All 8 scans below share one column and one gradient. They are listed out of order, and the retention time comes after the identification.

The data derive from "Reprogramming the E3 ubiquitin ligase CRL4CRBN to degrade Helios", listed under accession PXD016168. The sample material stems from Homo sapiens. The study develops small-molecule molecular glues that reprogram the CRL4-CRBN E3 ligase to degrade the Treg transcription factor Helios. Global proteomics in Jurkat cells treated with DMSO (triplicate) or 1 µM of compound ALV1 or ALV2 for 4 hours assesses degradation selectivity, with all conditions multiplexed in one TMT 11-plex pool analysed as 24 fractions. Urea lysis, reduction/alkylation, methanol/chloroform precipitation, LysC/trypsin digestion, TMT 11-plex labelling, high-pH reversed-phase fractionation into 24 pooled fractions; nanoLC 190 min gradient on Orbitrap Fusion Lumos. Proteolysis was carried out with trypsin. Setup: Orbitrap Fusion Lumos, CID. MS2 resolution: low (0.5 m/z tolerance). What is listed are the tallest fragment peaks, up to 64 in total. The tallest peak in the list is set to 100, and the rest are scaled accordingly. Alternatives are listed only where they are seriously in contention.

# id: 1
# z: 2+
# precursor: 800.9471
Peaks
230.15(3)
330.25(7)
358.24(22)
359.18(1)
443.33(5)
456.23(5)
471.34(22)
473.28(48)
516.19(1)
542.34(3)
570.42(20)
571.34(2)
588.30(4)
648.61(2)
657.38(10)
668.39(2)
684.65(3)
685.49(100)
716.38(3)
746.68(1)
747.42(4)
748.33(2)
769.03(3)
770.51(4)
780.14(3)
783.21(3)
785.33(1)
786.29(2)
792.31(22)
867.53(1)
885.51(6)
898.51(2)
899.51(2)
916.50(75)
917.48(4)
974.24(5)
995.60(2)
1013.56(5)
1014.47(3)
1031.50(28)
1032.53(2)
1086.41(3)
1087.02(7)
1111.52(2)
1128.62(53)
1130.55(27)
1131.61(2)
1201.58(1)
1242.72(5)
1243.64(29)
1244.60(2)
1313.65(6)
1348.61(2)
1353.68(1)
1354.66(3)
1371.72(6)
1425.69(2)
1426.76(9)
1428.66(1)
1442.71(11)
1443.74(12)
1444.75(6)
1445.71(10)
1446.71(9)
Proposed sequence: [TMT6plex]-QLVDISQDNALR (near certain)
Peak annotations:
330.25: a1
358.24: b1
443.33: a2
456.23: y4-NH3
471.34: b2
473.28: y4
542.34: a3
570.42: b3
588.30: y5
657.38: a4
668.39: b4-NH3
685.49: b4
716.38: y6
770.51: a5
786.29: y7-NH3
867.53: b6-H2O
885.51: b6
898.51: y8-H2O
899.51: y8-NH3
916.50: y8
917.48: y8+i
995.60: b7-H2O
1031.50: y9
1032.53: y9+i
1128.62: b8
1130.55: y10
1131.61: y10+i
1242.72: b9
1243.64: y11
1244.60: y11+i
1313.65: b10
1426.76: b11
tR = 74.6 min

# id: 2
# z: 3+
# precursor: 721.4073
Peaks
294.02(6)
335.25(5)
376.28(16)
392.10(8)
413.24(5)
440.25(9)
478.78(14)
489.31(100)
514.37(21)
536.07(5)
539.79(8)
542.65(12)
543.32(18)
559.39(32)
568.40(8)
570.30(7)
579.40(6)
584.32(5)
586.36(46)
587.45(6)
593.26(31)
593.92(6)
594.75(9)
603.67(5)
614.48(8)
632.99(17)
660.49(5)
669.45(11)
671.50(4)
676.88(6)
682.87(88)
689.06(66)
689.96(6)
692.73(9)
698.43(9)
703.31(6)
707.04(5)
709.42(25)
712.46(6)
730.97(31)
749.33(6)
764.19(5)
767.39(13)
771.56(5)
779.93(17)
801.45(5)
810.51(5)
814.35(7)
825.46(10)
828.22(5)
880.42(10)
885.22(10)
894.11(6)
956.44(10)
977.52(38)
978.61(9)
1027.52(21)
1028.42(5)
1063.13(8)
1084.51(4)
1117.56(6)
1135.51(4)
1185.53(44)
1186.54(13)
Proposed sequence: [TMT6plex]-ISLPGQMAGTPIT[Phospho]PLK[TMT6plex] (near certain)
Peak annotations:
335.25: y4-H3PO4(2+)
376.28: y1
440.25: y6-H3PO4(2+)
478.78: b7(2+)
489.31: y2
514.37: b8(2+)
539.79: y7(2+)
542.65: b9(2+)
543.32: b3
559.39: y8-H2O(2+)
568.40: y8(2+) or y3-H2O
584.32: b10-H2O(2+)
586.36: y3
587.45: y3+i
593.26: b10(2+)
594.75: y9-H2O(2+)
632.99: b11-H2O(2+)
669.45: y10(2+) or y4-H3PO4
689.06: precursor-H3PO4(3+)
698.43: b12(2+)
749.33: y4-H2O
767.39: y4
779.93: b13-H2O(2+)
801.45: y13-H2O(2+)
810.51: y13(2+)
825.46: b6
880.42: y5
885.22: b15-H2O(2+)
894.11: b15(2+)
956.44: b7
977.52: y6
978.61: y6+i
1027.52: b8
1028.42: b8+i
1084.51: b9
1117.56: y8-H2O
1135.51: y8
1185.53: b10
1186.54: b10+i
tR = 184.9 min

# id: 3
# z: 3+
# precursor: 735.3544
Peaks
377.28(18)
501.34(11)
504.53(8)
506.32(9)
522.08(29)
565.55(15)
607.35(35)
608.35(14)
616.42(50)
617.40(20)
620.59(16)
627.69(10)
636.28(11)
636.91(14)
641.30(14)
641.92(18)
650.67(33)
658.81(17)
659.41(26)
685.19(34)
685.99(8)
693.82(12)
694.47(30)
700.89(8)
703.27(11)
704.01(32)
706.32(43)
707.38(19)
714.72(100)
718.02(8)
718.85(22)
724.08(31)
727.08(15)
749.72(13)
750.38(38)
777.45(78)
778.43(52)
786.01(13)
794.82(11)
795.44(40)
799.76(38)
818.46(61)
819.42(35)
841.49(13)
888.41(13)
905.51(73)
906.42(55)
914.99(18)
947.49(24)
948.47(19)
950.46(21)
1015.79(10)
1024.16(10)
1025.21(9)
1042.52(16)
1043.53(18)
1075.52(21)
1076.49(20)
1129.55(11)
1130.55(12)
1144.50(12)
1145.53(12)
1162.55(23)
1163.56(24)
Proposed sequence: [TMT6plex]-SALDSDEQSHQAVTEAMR (near certain)
Peak annotations:
377.28: y3
501.34: b3
506.32: y4
522.08: y9(2+)
565.55: y10(2+)
607.35: y5
608.35: y5+i
616.42: b4
617.40: b4+i
641.30: b10-H2O(2+)
650.67: b10(2+)
693.82: y12(2+)
706.32: y6
707.38: y6+i
714.72: b11(2+)
777.45: y7
794.82: y14(2+)
799.76: b13(2+)
818.46: b6
819.42: b6+i
905.51: y8
947.49: b7
1015.79: b17(2+)
1042.52: y9
1075.52: b8
1129.55: y10
1162.55: b9
tR = 27.4 min

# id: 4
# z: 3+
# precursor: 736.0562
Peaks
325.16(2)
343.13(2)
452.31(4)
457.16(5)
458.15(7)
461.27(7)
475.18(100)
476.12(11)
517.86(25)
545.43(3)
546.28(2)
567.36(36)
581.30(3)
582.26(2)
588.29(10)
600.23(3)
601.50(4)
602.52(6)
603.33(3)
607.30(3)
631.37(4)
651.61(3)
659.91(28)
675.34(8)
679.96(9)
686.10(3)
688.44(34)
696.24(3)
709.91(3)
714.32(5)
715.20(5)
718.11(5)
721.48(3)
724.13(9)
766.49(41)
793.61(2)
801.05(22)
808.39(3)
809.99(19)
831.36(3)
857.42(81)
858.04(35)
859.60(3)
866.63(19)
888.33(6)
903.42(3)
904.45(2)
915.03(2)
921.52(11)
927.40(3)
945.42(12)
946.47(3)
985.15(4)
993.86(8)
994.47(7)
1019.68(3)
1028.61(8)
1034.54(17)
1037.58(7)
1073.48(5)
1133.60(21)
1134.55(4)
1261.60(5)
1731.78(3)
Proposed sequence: [TMT6plex]-DYVNSLLVQGGVGSLPGTSN (near certain)
Peak annotations:
457.16: y5-H2O
458.15: y5-NH3
475.18: y5
476.12: y5+i
517.86: b7(2+)
567.36: b8(2+)
588.29: y6
607.30: b3
659.91: b10(2+)
675.34: y7
688.44: b11(2+)
714.32: y8-H2O
715.20: y8-NH3
721.48: b4
766.49: b13(2+)
801.05: b14-H2O(2+)
808.39: b5
809.99: b14(2+)
831.36: y9
857.42: b15-H2O(2+)
866.63: b15(2+)
888.33: y10
903.42: b6-H2O
915.03: b16(2+)
921.52: b6
927.40: y11-H2O
945.42: y11
946.47: y11+i
985.15: b18-H2O(2+)
1028.61: b19-H2O(2+)
1034.54: b7
1037.58: b19(2+)
1073.48: y12
1133.60: b8
1134.55: b8+i
1261.60: b9
1731.78: b15
tR = 182.2 min

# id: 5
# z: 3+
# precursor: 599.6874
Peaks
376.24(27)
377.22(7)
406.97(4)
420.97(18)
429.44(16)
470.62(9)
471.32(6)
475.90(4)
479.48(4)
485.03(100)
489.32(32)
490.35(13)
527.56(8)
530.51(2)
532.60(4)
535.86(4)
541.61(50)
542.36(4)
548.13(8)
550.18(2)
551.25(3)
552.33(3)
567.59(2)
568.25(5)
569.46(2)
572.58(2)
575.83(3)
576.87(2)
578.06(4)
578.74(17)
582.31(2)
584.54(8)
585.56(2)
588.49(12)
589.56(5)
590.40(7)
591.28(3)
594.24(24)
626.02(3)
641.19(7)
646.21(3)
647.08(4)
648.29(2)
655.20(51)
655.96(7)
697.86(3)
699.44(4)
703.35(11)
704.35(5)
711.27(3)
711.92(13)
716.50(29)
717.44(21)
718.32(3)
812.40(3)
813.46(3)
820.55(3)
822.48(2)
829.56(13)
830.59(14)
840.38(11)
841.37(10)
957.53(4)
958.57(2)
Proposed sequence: [TMT6plex]-LC[Carbamidomethyl]AEHQINLIK[TMT6plex] (near certain)
Peak annotations:
376.24: y1
377.22: y1+i
420.97: b5(2+)
485.03: b6(2+)
489.32: y2
490.35: y2+i
541.61: b7(2+)
655.20: b9(2+)
699.44: y4-NH3
703.35: b4
704.35: b4+i
716.50: y4
829.56: y5
840.38: b5
957.53: y6
958.57: y6+i
tR = 78.3 min

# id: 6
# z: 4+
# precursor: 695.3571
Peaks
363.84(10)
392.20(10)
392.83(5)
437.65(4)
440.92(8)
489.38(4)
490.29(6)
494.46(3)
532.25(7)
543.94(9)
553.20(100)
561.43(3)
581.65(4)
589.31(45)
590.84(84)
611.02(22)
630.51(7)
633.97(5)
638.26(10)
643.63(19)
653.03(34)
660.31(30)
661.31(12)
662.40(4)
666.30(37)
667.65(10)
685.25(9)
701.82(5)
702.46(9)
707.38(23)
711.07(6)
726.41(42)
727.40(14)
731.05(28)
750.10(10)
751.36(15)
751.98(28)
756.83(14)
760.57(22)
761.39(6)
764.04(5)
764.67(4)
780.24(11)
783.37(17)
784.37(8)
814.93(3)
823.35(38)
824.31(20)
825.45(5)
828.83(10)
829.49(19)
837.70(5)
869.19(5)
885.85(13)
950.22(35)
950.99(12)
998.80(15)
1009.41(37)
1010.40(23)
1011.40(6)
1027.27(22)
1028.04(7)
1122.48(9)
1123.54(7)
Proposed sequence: [TMT6plex]-PYVHGPPQDLSVHLWYAGPMER (near certain)
Peak annotations:
363.84: b4(2+)
392.20: b5(2+)
440.92: b6(2+)
489.38: b7(2+)
490.29: b2
532.25: y4
553.20: b13(3+) or b8(2+)
561.43: a3
589.31: b3 or y5
590.84: b14(3+)
611.02: b9(2+)
653.03: b15(3+)
660.31: y6
661.31: y6+i
666.30: y17(3+)
685.25: y18(3+)
701.82: b11-H2O(2+)
711.07: b11(2+)
726.41: b4
727.40: b4+i
731.05: y19(3+) or b17(3+)
751.36: b12-H2O(2+)
760.57: b12(2+)
780.24: y13(2+)
783.37: b5
784.37: b5+i
823.35: y7
824.31: y7+i
885.85: b14(2+)
950.22: y16(2+)
998.80: y17(2+)
1009.41: y8
1010.40: y8+i
1027.27: y18(2+)
1122.48: y9
1123.54: y9+i
tR = 136.3 min

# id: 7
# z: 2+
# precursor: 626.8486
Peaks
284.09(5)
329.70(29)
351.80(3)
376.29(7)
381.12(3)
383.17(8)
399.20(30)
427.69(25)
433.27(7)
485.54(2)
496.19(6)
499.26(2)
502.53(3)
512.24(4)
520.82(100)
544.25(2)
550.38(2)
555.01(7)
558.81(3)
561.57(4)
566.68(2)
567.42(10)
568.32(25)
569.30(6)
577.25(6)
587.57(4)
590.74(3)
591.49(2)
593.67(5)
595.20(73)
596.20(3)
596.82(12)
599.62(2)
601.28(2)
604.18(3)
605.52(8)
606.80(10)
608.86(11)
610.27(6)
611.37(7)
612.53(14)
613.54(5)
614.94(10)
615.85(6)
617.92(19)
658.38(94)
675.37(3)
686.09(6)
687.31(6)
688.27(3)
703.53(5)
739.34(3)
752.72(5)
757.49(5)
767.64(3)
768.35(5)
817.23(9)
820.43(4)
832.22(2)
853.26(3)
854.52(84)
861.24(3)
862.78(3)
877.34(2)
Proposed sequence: DPWPVPQGK[TMT6plex] (near certain)
Peak annotations:
329.70: y4(2+)
376.29: y1
381.12: b3-H2O
399.20: b3
427.69: y6(2+)
433.27: y2
496.19: b4
520.82: y7(2+)
577.25: b5-H2O
595.20: b5
596.20: b5+i
617.92: precursor-H2O(2+)
658.38: y4
757.49: y5
820.43: b7
854.52: y6
877.34: b8
tR = 60.1 min

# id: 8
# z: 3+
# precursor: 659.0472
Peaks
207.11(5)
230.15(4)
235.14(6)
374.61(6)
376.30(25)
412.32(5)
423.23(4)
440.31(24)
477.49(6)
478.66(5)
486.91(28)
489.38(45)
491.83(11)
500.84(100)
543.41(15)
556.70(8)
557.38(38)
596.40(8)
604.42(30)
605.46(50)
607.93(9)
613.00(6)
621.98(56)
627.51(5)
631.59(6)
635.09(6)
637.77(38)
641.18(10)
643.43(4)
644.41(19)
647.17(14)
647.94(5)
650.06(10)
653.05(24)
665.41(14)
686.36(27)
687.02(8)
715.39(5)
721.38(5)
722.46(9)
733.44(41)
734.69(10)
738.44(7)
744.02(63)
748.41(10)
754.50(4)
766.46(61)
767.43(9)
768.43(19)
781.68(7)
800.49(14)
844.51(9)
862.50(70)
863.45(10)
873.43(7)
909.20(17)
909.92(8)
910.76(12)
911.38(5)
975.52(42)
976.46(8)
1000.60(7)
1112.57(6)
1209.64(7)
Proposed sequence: [TMT6plex]-PLPQTPHLEEDLK[TMT6plex] (near certain)
Peak annotations:
376.30: y1
412.32: a2
440.31: b2
489.38: y2
491.83: b7-H2O(2+)
500.84: b7(2+)
556.70: y7(2+)
596.40: y8-H2O(2+)
604.42: y3
605.46: y8(2+)
613.00: b9-H2O(2+)
621.98: b9(2+)
653.05: precursor-H2O(3+)
665.41: b4
686.36: b10(2+)
715.39: y4-H2O
733.44: y4
738.44: a5
744.02: b11(2+)
748.41: b5-H2O
766.46: b5
767.43: b5+i
768.43: y11(2+)
800.49: b12(2+)
844.51: y5-H2O
862.50: y5
975.52: y6
976.46: y6+i
1000.60: b7
1112.57: y7
1209.64: y8
tR = 91.4 min